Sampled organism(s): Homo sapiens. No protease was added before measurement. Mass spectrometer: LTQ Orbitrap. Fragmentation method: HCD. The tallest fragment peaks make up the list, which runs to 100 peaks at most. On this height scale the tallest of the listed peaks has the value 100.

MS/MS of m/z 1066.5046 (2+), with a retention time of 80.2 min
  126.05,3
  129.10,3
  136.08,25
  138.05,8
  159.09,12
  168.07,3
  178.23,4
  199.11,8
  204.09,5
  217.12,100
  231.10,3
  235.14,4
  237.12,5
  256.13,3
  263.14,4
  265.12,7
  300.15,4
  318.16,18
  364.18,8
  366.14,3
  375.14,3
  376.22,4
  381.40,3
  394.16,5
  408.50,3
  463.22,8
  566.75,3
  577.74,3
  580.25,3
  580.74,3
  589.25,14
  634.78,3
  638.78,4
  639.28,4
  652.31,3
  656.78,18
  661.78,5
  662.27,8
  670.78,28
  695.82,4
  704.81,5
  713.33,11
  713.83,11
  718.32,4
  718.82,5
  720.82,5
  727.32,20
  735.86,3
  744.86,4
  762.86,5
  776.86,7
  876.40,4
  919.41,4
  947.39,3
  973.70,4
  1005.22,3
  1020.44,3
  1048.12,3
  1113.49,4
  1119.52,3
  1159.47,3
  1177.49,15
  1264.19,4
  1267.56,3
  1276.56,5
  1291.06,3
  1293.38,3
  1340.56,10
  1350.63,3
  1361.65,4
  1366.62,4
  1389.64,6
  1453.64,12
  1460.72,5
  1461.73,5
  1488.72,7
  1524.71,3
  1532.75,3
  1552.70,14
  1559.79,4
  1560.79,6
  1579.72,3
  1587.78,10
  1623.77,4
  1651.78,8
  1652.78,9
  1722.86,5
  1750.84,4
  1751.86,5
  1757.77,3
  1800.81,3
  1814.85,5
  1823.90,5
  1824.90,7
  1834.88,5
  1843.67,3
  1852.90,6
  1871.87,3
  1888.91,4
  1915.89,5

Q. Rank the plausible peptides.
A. WDNEM[Oxidation]RVTEYLVVYTPT (confidence 99%)

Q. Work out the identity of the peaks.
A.
217.12 → y2
318.16 → y3
1587.78 → y13
947.39 → b7
1177.49 → b9
589.25 → b9^2
1340.56 → b10
670.78 → b10^2
1453.64 → b11
727.32 → b11^2
1552.70 → b12
776.86 → b12^2
1651.78 → b13
1814.85 → b14
1915.89 → b15
199.11 → y2-H2O
300.15 → y3-H2O
463.22 → y4-H2O
1113.49 → b9-CH4SO
1159.47 → b9-H2O
580.25 → b9-H2O^2
580.74 → b9-NH3^2
1276.56 → b10-CH4SO
661.78 → b10-H2O^2
662.27 → b10-NH3^2
1389.64 → b11-CH4SO
718.32 → b11-H2O^2
718.82 → b11-NH3^2
1488.72 → b12-CH4SO
1750.84 → b14-CH4SO
919.41 → a7
1524.71 → a12
1623.77 → a13
231.10 → internal TE
235.14 → internal VY-CO
237.12 → internal YT-CO
263.14 → internal VY
265.12 → internal YT
364.18 → internal VYT
376.22 → internal YLV
394.16 → internal TEY
136.08 → imm Y
159.09 → imm W
1652.78 → b13 isotope

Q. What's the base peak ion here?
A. What appears at m/z 217.12 is y2, namely the last 2 residues (PT), charge 1+.